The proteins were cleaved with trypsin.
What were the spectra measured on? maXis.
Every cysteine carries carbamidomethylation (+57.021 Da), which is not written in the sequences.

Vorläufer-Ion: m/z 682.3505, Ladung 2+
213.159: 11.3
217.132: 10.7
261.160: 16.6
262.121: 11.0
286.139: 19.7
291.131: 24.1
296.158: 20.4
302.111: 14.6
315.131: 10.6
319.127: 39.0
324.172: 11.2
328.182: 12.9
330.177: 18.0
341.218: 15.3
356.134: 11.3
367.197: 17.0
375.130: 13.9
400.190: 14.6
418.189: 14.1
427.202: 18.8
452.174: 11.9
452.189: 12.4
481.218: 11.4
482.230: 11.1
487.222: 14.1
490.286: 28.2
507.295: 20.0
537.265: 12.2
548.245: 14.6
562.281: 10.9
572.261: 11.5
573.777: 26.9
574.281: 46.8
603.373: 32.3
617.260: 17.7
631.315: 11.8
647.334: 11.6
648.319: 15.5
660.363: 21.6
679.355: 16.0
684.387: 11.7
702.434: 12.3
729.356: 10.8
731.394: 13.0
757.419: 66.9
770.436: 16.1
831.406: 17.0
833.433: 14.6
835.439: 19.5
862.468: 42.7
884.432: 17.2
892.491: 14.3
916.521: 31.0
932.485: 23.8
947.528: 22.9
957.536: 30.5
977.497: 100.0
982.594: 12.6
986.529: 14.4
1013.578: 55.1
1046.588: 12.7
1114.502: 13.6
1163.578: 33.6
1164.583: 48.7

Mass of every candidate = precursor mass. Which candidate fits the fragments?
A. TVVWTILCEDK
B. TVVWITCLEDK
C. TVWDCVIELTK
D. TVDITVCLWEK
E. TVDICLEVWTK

Pick C, TVWDCVIELTK.

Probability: 0.99
Fragment annotation: y4+ 490.29, y5+ 603.37, y6+ 702.43, y7+ 862.47, y8+ 977.50, y9+ 1163.58, y9-NH3++ 573.78